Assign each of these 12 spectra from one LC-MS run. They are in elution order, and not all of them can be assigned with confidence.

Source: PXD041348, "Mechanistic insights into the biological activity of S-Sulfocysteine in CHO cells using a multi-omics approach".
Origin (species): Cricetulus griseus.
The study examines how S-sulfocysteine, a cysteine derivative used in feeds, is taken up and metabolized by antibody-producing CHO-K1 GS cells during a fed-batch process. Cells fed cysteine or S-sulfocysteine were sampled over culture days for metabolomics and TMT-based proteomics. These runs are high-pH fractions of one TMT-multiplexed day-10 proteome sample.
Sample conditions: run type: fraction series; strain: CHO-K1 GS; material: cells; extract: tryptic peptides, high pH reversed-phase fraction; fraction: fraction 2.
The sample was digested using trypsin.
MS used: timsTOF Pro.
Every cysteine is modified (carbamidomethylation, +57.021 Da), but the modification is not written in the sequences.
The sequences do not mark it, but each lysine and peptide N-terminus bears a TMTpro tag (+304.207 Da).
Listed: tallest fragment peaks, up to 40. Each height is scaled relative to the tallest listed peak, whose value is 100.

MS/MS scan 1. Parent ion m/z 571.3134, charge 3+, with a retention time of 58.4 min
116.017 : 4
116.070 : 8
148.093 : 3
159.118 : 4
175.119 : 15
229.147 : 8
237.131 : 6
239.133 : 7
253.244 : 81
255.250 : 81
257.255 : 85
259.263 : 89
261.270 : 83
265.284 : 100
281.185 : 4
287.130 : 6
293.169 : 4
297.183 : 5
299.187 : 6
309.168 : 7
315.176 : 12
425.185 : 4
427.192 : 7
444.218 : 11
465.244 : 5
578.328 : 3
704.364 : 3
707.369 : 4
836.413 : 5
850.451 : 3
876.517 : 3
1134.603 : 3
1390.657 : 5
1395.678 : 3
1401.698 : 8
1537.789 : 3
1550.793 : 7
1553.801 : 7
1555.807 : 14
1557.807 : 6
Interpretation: CLEEKPGDR
Confidence: 90%
Mass error: -2.1 ppm
Specificity: one end was not made by the enzyme
Fragment matches: 175.119 (y1), 427.192 (y4-NH3), 444.218 (y4), 465.244 (b1), 578.328 (b2), 707.369 (b3), 836.413 (b4), 876.517 (y5), 1134.603 (y7)

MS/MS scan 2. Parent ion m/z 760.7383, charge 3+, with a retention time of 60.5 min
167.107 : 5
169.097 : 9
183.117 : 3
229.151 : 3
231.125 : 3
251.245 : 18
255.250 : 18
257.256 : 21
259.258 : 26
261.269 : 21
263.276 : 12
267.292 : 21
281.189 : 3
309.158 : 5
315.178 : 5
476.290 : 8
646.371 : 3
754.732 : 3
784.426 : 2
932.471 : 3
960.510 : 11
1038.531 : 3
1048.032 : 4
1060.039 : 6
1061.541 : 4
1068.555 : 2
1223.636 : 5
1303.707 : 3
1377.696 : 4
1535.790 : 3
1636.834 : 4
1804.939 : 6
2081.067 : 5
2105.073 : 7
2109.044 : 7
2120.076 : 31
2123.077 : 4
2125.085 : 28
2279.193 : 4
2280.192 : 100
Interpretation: GGGPATTGGPPAAAEEVQRPR
Confidence: 80%
Fragment matches: 754.732 (parent-H2O+++), 960.510 (b9), 1038.531 (y9-NH3), 1223.636 (y11), 1377.696 (y13), 1535.790 (y15), 1636.834 (y16), 1804.939 (y18), 2280.192 (parent)

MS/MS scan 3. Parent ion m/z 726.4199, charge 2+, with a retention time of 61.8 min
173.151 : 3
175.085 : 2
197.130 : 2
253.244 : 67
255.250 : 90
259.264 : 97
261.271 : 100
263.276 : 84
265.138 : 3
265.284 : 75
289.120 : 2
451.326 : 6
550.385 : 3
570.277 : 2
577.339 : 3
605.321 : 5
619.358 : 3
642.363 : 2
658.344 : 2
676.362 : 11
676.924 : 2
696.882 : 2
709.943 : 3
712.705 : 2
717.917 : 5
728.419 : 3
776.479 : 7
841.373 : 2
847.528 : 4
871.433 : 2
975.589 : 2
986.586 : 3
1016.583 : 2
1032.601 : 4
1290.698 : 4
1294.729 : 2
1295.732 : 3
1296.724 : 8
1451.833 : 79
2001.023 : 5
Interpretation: DGQAPEVK
Confidence: 90%
Mass error: -1.7 ppm
Source protein: Adipocyte plasma membrane-associated protein (Apmap, G3H6Z8)
Specificity: one end was not made by the enzyme
Fragment matches: 451.326 (y1), 550.385 (y2), 605.321 (b3), 658.344 (b4-H2O), 676.362 (b4), 717.917 (parent-NH3++), 776.479 (y4), 847.528 (y5), 975.589 (y6), 1032.601 (y7), 1451.833 (parent)

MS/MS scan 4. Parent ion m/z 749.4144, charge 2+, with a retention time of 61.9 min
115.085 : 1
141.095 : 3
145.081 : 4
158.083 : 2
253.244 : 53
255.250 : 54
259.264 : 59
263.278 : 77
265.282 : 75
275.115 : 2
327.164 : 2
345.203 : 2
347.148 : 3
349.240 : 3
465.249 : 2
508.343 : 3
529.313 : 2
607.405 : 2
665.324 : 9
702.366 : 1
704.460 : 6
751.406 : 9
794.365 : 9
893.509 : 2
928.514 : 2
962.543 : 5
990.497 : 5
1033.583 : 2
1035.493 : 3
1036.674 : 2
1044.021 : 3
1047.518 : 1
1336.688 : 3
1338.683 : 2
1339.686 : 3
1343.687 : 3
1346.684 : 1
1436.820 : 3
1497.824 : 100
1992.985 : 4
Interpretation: CAEEPVGK
Confidence: 90%
Mass error: -0.8 ppm
Specificity: one end was not made by the enzyme
Fragment matches: 465.249 (b1), 508.343 (y2), 607.405 (y3), 665.324 (b3), 704.460 (y4), 794.365 (b4), 962.543 (y6), 990.497 (b6), 1033.583 (y7), 1047.518 (b7), 1497.824 (parent)

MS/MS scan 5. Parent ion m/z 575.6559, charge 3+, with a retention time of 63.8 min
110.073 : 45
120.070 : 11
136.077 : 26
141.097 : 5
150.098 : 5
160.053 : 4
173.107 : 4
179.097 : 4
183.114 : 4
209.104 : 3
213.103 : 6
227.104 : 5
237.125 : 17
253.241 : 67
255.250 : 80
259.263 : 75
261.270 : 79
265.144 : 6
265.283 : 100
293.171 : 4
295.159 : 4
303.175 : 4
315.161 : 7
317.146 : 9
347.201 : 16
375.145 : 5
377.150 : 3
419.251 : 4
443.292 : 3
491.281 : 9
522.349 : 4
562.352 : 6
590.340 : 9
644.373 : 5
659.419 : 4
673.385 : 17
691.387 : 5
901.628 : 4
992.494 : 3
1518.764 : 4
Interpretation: DAVTYT(-h2o)EHAK
Confidence: 20%
Could also be: DAVTYTE(-h2o)HAK, 10%
Localization is not certain.
Fragment matches, taking the likeliest candidate: 110.073 (H immonium), 136.077 (Y immonium), 491.281 (b2), 522.349 (y2), 562.352 (a3), 590.340 (b3), 659.419 (y3), 673.385 (b4-H2O), 691.387 (b4)

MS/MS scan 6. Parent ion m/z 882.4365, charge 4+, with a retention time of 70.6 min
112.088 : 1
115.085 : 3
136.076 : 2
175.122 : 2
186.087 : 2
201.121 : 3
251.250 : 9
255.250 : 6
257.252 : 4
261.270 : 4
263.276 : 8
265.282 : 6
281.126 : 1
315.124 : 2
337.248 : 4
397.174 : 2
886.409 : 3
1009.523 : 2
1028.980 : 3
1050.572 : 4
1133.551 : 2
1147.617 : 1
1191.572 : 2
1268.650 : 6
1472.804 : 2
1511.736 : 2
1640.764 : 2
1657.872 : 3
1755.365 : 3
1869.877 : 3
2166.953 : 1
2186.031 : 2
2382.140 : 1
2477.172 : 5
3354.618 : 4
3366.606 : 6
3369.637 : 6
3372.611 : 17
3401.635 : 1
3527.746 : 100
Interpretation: no reliable match

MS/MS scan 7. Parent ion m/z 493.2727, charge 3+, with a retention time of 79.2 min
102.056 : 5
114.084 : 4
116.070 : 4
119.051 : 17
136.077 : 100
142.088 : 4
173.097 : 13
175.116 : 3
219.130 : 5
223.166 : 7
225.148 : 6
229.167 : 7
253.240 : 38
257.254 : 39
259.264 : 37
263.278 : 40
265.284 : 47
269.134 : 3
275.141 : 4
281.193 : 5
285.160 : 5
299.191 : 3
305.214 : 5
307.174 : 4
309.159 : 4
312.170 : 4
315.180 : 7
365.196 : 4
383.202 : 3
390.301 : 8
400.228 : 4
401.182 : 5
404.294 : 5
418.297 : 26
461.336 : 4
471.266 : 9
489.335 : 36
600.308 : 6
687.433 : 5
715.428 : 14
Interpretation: LAPEYEAAAT(-h2o)R
Confidence: 85%
Mass error: +4.4 ppm
Fragment matches: 102.056 (E immonium), 136.077 (Y immonium), 175.116 (y1), 305.214 (whole tag), 383.202 (y4-NH3), 390.301 (a1), 400.228 (y4), 418.297 (b1), 461.336 (a2), 471.266 (y5), 489.335 (b2), 600.308 (y6), 687.433 (a4), 715.428 (b4)

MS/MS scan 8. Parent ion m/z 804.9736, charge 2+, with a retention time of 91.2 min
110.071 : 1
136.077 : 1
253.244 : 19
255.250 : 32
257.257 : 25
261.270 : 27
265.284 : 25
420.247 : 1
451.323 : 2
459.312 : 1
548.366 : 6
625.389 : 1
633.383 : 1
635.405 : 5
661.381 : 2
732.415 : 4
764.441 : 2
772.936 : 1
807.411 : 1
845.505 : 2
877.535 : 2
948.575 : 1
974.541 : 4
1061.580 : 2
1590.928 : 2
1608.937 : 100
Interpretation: DQLALESPK
Confidence: 90%
Mass error: -3.3 ppm
Specificity: one end was not made by the enzyme
Fragment matches: 420.247 (b1), 451.323 (y1), 548.366 (y2), 633.383 (a3), 635.405 (y3), 661.381 (b3), 732.415 (b4), 764.441 (y4), 845.505 (b5), 877.535 (y5), 948.575 (y6), 974.541 (b6), 1061.580 (b7), 1608.937 (parent)

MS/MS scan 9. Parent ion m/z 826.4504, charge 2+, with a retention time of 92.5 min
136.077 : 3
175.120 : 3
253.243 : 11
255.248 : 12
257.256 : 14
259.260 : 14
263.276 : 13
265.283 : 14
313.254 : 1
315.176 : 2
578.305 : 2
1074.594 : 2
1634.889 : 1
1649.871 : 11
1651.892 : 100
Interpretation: SGEPEVQYVALR
Confidence: 60%
Fragment matches: 136.077 (Y immonium), 175.120 (y1), 578.305 (b3), 1074.594 (y9), 1651.892 (parent)

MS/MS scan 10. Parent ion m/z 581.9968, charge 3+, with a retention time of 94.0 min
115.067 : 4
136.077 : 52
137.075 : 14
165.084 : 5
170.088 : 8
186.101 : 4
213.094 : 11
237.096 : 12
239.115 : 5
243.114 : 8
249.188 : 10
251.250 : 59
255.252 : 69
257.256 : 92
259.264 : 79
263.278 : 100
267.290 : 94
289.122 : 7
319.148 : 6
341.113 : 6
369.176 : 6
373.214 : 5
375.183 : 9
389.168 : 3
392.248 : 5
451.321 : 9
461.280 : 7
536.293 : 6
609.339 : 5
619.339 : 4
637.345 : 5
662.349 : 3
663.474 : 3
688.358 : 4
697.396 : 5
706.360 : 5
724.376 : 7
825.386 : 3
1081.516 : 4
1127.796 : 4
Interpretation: SSGTS(-h2o)YPDVLK
Confidence: 25%
Could also be: SSGTSYPD(-h2o)VLK, 10%
Localization is not certain.
Fragment matches, taking the likeliest candidate: 136.077 (Y immonium), 392.248 (b1), 451.321 (y1), 619.339 (b4-H2O), 637.345 (b4), 663.474 (y3), 688.358 (b5-H2O), 1081.516 (b8)

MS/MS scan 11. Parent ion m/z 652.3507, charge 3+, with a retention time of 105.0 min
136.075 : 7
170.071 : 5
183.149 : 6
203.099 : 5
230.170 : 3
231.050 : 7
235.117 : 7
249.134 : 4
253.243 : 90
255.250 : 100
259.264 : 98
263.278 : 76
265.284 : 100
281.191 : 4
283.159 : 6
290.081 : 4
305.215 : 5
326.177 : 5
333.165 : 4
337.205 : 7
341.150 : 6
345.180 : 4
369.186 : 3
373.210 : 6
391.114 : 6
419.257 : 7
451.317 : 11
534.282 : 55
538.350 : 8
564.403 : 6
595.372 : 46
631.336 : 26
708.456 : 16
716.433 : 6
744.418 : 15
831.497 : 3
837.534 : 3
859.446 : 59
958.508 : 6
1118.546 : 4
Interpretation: NDPIDVCEIGSK
Confidence: 99%
Mass error: -1.2 ppm
Specificity: one end was not made by the enzyme
Fragment matches: 305.215 (whole tag), 419.257 (b1), 451.317 (y1), 534.282 (b2), 538.350 (y2), 595.372 (y3), 631.336 (b3), 708.456 (y4), 744.418 (b4), 859.446 (b5), 958.508 (b6), 1118.546 (b7)

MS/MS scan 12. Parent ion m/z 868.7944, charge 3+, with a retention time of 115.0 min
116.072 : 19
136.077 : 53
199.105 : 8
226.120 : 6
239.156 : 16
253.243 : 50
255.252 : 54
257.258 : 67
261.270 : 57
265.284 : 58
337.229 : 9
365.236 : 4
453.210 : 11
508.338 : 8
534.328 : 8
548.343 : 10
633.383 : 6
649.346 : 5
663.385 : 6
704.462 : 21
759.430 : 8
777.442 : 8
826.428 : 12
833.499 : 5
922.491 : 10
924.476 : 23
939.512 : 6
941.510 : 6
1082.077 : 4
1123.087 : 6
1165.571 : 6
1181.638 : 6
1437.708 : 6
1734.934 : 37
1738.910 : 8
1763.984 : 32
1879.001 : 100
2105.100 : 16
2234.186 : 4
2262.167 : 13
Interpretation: GADTFQPEEGLGYTEPVGK as its M+1 isotope
Confidence: 65%
Fragment matches: 136.077 (Y immonium), 508.338 (y2), 649.346 (b4), 704.462 (y4), 833.499 (y5), 924.476 (b6)